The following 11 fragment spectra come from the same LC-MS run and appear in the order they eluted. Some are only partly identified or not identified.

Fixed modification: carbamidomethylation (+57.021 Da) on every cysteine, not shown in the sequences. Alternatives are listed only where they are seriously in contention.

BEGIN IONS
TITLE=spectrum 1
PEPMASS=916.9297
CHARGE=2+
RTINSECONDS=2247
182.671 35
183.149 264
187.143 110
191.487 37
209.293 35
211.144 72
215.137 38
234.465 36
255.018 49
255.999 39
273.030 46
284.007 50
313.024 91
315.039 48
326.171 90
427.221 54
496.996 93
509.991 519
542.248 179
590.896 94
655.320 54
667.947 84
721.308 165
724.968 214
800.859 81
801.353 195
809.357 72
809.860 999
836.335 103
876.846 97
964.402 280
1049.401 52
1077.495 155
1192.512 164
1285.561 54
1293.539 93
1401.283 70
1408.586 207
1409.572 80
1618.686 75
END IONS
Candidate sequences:
  TLPIDTDIQN[Deamidated]SSEENR 98%
Peaks accounted for:
m/z 183.149: int(LP-CO)
m/z 187.143: a2
m/z 211.144: int(LP)
m/z 215.137: b2
m/z 326.171: int(PID)
m/z 427.221: int(PIDT)
m/z 542.248: int(PIDTD)
m/z 721.308: y6
m/z 800.859: y14-H2O²⁺
m/z 801.353: y14-NH3²⁺
m/z 809.860: y14²⁺
m/z 836.335: y7
m/z 964.402: y8
m/z 1077.495: y9
m/z 1192.512: y10
m/z 1293.539: y11
m/z 1408.586: y12

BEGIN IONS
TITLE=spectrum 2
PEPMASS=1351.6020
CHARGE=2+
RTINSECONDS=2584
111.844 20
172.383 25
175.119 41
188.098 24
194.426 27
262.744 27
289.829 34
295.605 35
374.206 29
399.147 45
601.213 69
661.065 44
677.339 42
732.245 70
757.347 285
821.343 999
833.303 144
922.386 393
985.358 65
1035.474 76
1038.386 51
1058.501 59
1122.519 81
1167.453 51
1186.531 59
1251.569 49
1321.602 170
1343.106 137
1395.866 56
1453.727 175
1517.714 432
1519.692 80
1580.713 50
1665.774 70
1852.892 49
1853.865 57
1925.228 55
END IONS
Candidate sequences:
  QESASDMTSTFPVAQSLTPGSM[Oxidation]EER 90%
Peaks accounted for:
m/z 175.119: y1
m/z 399.147: b4-NH3
m/z 601.213: b6-NH3
m/z 732.245: b7-NH3
m/z 757.347: y7-CH4SO
m/z 821.343: y7
m/z 833.303: b8-NH3
m/z 922.386: y8
m/z 1035.474: y9
m/z 1038.386: b10
m/z 1058.501: y10-CH4SO
m/z 1122.519: y10
m/z 1167.453: b11-H2O
m/z 1321.602: y12
m/z 1343.106: p-NH3²⁺
m/z 1453.727: y14-CH4SO
m/z 1517.714: y14
m/z 1580.713: b15
m/z 1852.892: y17

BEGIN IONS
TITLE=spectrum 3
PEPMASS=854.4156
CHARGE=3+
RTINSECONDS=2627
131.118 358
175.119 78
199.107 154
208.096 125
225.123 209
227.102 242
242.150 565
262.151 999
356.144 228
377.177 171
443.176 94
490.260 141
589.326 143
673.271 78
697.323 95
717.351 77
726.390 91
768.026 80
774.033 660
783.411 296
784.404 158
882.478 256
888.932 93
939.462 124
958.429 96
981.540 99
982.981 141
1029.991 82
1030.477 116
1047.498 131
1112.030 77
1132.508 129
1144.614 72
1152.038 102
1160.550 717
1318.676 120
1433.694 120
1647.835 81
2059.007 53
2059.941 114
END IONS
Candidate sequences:
  LQPEESTETLDSSYVVGHVLN[Deamidated]SR 99%
Peaks accounted for:
m/z 175.119: y1
m/z 199.107: int(PE-CO)
m/z 225.123: b2-NH3
m/z 227.102: int(PE)
m/z 242.150: b2
m/z 262.151: y2
m/z 356.144: int(PEE)
m/z 377.177: y3
m/z 443.176: int(PEES)
m/z 490.260: y4
m/z 589.326: y5
m/z 673.271: int(PEESTE)
m/z 717.351: y13²⁺
m/z 726.390: y6
m/z 774.033: y21³⁺
m/z 783.411: y7
m/z 882.478: y8
m/z 888.932: y16²⁺
m/z 939.462: y17²⁺
m/z 981.540: y9
m/z 982.981: y18²⁺
m/z 1047.498: y19²⁺
m/z 1112.030: y20²⁺
m/z 1144.614: y10
m/z 1152.038: y21-NH3²⁺
m/z 1160.550: y21²⁺
m/z 1318.676: y12
m/z 1433.694: y13
m/z 1647.835: y15

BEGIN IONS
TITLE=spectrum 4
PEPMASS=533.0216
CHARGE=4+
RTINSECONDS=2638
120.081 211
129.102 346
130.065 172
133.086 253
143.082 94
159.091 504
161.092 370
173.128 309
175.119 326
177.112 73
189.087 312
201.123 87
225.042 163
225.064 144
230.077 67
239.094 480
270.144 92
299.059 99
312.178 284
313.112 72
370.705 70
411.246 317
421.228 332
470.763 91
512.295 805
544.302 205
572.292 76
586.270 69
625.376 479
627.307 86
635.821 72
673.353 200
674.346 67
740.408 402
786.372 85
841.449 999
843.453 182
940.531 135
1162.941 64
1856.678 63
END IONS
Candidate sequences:
  TSVKQEWDNTVTDLTVHR 99%
Peaks accounted for:
m/z 159.091: imm W
m/z 161.092: a2
m/z 173.128: int(TV-CO)
m/z 175.119: y1
m/z 189.087: b2
m/z 201.123: int(TV)
m/z 230.077: int(DN)
m/z 270.144: b3-H2O
m/z 312.178: y2
m/z 370.705: y6²⁺
m/z 411.246: y3
m/z 421.228: y7²⁺
m/z 470.763: y8²⁺
m/z 512.295: y4
m/z 544.302: b5
m/z 586.270: b10-H2O²⁺
m/z 625.376: y5
m/z 627.307: y11-NH3²⁺
m/z 635.821: y11²⁺
m/z 673.353: b6
m/z 740.408: y6
m/z 841.449: y7

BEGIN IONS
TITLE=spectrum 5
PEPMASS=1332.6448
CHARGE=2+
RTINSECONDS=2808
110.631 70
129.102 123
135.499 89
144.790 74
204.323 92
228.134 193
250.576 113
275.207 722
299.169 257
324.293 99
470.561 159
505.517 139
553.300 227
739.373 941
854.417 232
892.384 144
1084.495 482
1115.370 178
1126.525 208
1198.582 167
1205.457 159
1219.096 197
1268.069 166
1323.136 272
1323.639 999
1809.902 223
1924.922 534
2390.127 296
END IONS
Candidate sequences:
  VQALEEANNDLENKIQDWYDKK as its M+1 isotope 30%
  VQALEEANNDLEN[Deamidated]KIQDWYDKK 30%
  VQALEEANNDLENKIQ[Deamidated]DWYDKK 25%
Peaks accounted for (first sequence):
m/z 129.102: y1-H2O
m/z 228.134: b2
m/z 275.207: y2
m/z 299.169: b3
m/z 553.300: y4
m/z 739.373: y5
m/z 854.417: y6
m/z 1084.495: b10
m/z 1126.525: y18²⁺
m/z 1323.136: p-H2O²⁺
m/z 1323.639: p-NH3²⁺
m/z 1809.902: b16
m/z 1924.922: b17

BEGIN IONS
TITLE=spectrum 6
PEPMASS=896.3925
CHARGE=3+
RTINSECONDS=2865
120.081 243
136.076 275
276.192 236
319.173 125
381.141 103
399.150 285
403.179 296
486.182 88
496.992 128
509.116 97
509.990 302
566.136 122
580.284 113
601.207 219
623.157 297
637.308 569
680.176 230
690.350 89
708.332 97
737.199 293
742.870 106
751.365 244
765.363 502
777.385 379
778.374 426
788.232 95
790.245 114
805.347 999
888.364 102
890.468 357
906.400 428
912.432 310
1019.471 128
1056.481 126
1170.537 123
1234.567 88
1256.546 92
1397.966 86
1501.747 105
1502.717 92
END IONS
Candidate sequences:
  Q[Deamidated]ESASDMTSTFPVAQSLTPGSMEER 50%
  QESASDMTSTFPVAQSLTPGSMEER as its M+1 isotope 10%
The 1 Da shift has two readings: isotope or deamidation.
Peaks accounted for (first sequence):
m/z 120.081: imm F
m/z 399.150: b4-H2O
m/z 403.179: y7²⁺
m/z 486.182: b5-H2O
m/z 601.207: b6-H2O
m/z 742.870: y14-NH3²⁺
m/z 751.365: y14²⁺
m/z 805.347: y7
m/z 906.400: y8
m/z 1019.471: y9
m/z 1234.567: y11
m/z 1501.747: y14

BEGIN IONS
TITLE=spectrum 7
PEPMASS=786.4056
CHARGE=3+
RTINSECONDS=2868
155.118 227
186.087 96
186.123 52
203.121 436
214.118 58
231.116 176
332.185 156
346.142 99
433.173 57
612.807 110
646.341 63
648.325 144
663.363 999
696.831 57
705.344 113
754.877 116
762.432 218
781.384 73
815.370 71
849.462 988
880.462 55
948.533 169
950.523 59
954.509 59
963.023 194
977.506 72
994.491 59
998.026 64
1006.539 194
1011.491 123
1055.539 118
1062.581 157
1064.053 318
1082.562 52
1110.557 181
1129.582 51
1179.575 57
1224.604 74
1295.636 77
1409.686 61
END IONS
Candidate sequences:
  VMDSPERPVVNANVSVPLMFR 99%
Peaks accounted for:
m/z 186.087: int(NA)
m/z 186.123: int(VN-CO)
m/z 203.121: a2
m/z 214.118: int(VN)
m/z 231.116: b2
m/z 332.185: y5²⁺
m/z 346.142: b3
m/z 433.173: b4
m/z 612.807: b11²⁺
m/z 646.341: y5-NH3
m/z 648.325: b12²⁺
m/z 663.363: y5
m/z 696.831: b13-NH3²⁺
m/z 705.344: b13²⁺
m/z 754.877: b14²⁺
m/z 762.432: y6
m/z 815.370: b7
m/z 849.462: y7
m/z 948.533: y8
m/z 954.509: y17-NH3²⁺
m/z 963.023: y17²⁺
m/z 998.026: y18-NH3²⁺
m/z 1006.539: y18²⁺
m/z 1011.491: b9
m/z 1055.539: y19-NH3²⁺
m/z 1062.581: y9
m/z 1064.053: y19²⁺
m/z 1082.562: a10
m/z 1110.557: b10
m/z 1129.582: y20²⁺
m/z 1224.604: b11
m/z 1295.636: b12
m/z 1409.686: b13

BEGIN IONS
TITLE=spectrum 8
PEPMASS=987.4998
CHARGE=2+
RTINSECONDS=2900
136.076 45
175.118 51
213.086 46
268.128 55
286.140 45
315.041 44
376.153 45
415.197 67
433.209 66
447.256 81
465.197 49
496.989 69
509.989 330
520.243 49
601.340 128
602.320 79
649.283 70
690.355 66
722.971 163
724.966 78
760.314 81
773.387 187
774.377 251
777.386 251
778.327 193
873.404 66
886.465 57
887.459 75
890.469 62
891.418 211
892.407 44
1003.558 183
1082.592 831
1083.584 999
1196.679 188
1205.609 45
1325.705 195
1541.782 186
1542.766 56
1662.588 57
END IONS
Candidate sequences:
  SPTFSEELPVLGDGQ[Deamidated]QLR 45%
  SPTFSEELPVLGDGQQ[Deamidated]LR 45%
These differ only in where the modification sits.
Peaks accounted for (first sequence):
m/z 175.118: y1
m/z 268.128: b3-H2O
m/z 286.140: b3
m/z 415.197: b4-H2O
m/z 433.209: b4
m/z 465.197: int(TFSE)
m/z 520.243: b5
m/z 602.320: y5
m/z 649.283: b6
m/z 760.314: b7-H2O
m/z 774.377: y7
m/z 778.327: b7
m/z 873.404: b8-H2O
m/z 887.459: y8
m/z 891.418: b8
m/z 1083.584: y10
m/z 1196.679: y11
m/z 1325.705: y12
m/z 1541.782: y14

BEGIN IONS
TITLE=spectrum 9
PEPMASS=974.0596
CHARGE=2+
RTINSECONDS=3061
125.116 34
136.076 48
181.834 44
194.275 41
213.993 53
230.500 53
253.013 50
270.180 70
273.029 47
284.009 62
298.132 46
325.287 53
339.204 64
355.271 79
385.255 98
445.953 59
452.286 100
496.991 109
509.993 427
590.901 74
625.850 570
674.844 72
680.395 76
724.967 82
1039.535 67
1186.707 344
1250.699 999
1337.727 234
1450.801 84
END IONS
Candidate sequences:
  LVGLNLSPPM[Oxidation]SPVQLPLR 90%
Peaks accounted for:
m/z 270.180: b3
m/z 339.204: int(QLP)
m/z 385.255: y3
m/z 452.286: int(QLPL)
m/z 625.850: y11²⁺
m/z 680.395: b7-NH3
m/z 1250.699: y11
m/z 1337.727: y12
m/z 1450.801: y13

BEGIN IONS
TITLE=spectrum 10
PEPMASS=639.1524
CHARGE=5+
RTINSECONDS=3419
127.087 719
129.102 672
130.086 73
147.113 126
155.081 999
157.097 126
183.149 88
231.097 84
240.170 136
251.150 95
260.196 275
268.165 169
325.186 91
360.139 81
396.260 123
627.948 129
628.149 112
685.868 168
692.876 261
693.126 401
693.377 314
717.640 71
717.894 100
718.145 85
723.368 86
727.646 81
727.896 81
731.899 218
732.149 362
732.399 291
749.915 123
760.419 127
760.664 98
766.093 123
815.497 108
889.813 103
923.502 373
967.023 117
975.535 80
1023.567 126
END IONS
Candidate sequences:
  GPLGVTEELHIISFTVKYTYQGLKQELK 90%
Peaks accounted for:
m/z 127.087: a2
m/z 129.102: y1-H2O
m/z 130.086: y1-NH3
m/z 147.113: y1
m/z 155.081: b2
m/z 157.097: int(GV)
m/z 231.097: int(TE)
m/z 240.170: a3
m/z 251.150: int(LH)
m/z 260.196: y2
m/z 268.165: b3
m/z 325.186: b4
m/z 360.139: int(TEE)
m/z 685.868: y11²⁺
m/z 749.915: y12²⁺
m/z 766.093: y19³⁺
m/z 815.497: y7
m/z 889.813: y22³⁺
m/z 923.502: y15²⁺
m/z 967.023: y16²⁺
m/z 975.535: y25³⁺
m/z 1023.567: y17²⁺

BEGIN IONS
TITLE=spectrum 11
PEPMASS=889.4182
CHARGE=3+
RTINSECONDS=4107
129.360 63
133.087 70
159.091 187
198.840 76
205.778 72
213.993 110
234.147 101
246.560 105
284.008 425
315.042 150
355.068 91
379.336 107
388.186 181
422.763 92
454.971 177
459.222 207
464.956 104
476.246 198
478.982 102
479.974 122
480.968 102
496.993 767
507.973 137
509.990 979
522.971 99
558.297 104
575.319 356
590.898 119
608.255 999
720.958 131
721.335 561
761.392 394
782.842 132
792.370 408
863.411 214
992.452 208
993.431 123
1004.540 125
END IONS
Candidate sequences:
  QYLAVWIEDQNWQEAALGSDDSK 90%
Peaks accounted for:
m/z 159.091: imm W
m/z 234.147: y2
m/z 388.186: b3-NH3
m/z 459.222: b4-NH3
m/z 476.246: b4
m/z 558.297: b5-NH3
m/z 575.319: b5
m/z 608.255: y6
m/z 721.335: y7
m/z 761.392: b6
m/z 792.370: y8
m/z 863.411: y9
m/z 992.452: y10

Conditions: The sample analysed here came from Homo sapiens. Enzyme used for proteolysis: trypsin. The peptide ions were fragmented by HCD.